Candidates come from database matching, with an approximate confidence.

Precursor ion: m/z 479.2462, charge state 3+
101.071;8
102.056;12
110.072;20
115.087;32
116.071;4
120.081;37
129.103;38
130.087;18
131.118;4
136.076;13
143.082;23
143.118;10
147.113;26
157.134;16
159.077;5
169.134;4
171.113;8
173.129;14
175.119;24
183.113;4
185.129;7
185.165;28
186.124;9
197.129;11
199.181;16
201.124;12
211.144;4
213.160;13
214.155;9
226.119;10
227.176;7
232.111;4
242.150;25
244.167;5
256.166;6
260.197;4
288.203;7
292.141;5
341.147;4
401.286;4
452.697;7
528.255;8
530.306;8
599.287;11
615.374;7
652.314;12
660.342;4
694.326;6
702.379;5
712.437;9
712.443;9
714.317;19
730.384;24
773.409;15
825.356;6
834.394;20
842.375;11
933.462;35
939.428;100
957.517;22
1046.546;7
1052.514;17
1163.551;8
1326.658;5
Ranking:
  AALQLPQDASHER - 99%
Molecular formula: C60H98N20O21 | Mass error: -3.3 ppm | Share of listed intensity explained: 35% | Cleavages seen: 9 of 12 | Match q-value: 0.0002 | Source protein: MFS transporter (Tb10.70.4090, Q38BR2) | Observed mass: 1434.717 Da | Stretches of unproven order: S10-E12
Peak identities:
  101.071 immonium Q
  102.056 immonium E
  110.072 immonium H
  115.087 a2+
  143.082 b2+
  175.119 y1+
  256.166 b3+
  341.147 PQD internal
  528.255 y4+
  599.287 y5+
  714.317 y6+
  825.356 y7-NH3+
  842.375 y7+
  939.428 y8+
  1052.514 y9+
  1163.551 y10-NH3+

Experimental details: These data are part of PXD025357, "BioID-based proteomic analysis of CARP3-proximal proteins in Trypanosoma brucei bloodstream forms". organism=Trypanosoma brucei. Conditions of this sample: material: cells; time: bloodstream form. Protein digestion was performed with trypsin. The experiment used Q Exactive as its mass spectrometer. Fragment peaks have been charge-reduced to 1+ wherever their charge could be determined.